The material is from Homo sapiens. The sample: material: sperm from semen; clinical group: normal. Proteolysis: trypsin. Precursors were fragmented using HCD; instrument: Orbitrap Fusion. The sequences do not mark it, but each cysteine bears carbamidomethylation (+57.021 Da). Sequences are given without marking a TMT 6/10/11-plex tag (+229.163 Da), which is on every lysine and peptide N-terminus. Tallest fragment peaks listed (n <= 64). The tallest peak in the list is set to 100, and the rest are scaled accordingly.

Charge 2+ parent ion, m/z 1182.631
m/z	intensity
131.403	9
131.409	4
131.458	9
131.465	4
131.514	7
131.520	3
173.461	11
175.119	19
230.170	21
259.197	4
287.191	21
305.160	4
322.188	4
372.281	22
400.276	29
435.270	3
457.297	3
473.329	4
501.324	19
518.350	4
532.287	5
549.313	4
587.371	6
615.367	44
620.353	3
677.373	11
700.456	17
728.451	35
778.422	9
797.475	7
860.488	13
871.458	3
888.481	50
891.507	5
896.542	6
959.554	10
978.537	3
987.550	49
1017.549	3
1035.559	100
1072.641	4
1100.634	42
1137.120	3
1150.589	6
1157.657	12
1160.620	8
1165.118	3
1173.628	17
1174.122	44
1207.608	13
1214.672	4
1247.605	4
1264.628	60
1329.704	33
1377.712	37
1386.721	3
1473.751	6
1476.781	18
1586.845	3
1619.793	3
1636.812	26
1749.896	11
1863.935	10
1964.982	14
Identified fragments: 175.119 (y1 +R) | 322.188 (y2 +F) | 435.270 (y3 +L) | 549.313 (y4 +N) | 620.353 (y5 +A) | 677.373 (y6 +G) | 778.422 (y7 +T) | 891.507 (y8 +L) | 978.537 (y9 +S) | 1035.559 (y10 +G) | 1150.589 (y11 +D) | 1207.608 (y12 +G) | 1264.628 (y13 +G) | 1377.712 (y14 +I) | 1476.781 (y15 +V) | 1636.812 (y16 +C) | 1749.896 (y17 +L) | 1863.935 (y18 +N) | 1964.982 (y19 +T) | 287.191 (b1 +G) | 400.276 (b2 +I) | 501.324 (b3 +T) | 615.367 (b4 +N) | 728.451 (b5 +L) | 888.481 (b6 +C) | 987.550 (b7 +V) | 1100.634 (b8 +I) | 1157.657 (b9 +G) | 1214.672 (b10 +G) | 1329.704 (b11 +D) | 1386.721 (b12 +G) | 1473.751 (b13 +S) | 1586.845 (b14 +L) | 305.160 (y2-NH3) | 532.287 (y4-NH3) | 1017.549 (y10-H2O) | 1247.605 (y13-NH3) | 1619.793 (y16-NH3) | 871.458 (b6-NH3) | 259.197 (a1) | 372.281 (a2) | 473.329 (a3) | 587.371 (a4) | 700.456 (a5) | 860.488 (a6) | 959.554 (a7) | 1072.641 (a8) | 1173.628 (precursor-H2O²⁺) | 1174.122 (precursor-NH3²⁺) | 230.170 (intact tag)
Candidate: GITNLCVIGGDGSLTGANLFR, 0.50; GITNLCVIGGDGSLTGANIFR, 0.50
Precursor neutral mass: 2363.247 Da